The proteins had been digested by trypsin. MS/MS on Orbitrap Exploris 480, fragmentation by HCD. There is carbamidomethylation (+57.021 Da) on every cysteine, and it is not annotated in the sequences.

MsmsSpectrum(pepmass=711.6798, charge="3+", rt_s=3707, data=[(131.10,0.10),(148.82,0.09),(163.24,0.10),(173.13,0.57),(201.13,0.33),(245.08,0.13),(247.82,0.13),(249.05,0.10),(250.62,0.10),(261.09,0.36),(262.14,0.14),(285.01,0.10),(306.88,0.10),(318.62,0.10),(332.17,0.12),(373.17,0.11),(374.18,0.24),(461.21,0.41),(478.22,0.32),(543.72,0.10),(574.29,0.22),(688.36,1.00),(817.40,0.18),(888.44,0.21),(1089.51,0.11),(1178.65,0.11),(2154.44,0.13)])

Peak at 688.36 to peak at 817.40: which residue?
The spacing of 129.04 matches glutamate (E), whose residue mass is 129.04.

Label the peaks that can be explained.
y2 +DK 262.14; y4 +SE 478.22; y6 +PL 688.36; y7 +E 817.40; y8 +A 888.44; y10 +SN 1089.51; b2 +SI 201.13; b3 +M 332.17; b4 +E 461.21; b5 +I 574.29; y3-H2O 373.17; a2 173.13; DE internal 245.08; ME internal 261.09; IME internal 374.18

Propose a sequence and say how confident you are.
SIMEIILDESNAEPLSEDK
Confidence in the match: firm

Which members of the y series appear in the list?
y2, y4, y6, y7, y8 and y10.